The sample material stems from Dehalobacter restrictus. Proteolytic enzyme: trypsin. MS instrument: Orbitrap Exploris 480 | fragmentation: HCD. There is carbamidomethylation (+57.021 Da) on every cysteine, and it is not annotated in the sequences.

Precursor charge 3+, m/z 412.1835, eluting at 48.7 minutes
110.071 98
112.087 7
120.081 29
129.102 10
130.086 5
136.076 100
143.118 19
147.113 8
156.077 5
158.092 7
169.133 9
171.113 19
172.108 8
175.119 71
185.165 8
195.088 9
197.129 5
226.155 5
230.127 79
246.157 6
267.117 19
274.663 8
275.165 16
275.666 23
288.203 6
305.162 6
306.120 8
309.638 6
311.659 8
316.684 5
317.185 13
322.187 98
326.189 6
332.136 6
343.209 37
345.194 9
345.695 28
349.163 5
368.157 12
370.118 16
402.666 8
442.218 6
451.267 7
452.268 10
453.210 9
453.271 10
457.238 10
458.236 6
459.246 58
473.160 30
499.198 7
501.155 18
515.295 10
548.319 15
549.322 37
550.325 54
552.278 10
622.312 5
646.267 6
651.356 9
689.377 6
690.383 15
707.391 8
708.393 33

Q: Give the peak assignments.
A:
ion	m/z
y(1)	175.119
y(2)	246.157
y(3)	343.209
y(3)²⁺	172.108
y(4)	458.236
b(3)	368.157
b(4)	499.198
b(5)	646.267
y(1)-NH3	158.092
H immonium	110.071
R-NH3 immonium	112.087
F immonium	120.081

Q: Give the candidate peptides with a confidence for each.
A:
1. TEHMFMDPAR (0.99)

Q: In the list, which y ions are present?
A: y1, y2, y3 and y4.

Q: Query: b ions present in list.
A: b3, b4 and b5.

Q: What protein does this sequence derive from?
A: Pyruvate, phosphate dikinase (GQ588_03370, A0A857DGC1), residues 561 to 570.

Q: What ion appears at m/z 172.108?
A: The peak at m/z 172.108 belongs to y(3)²⁺, i.e. the last 3 residues (PAR), charge 2+.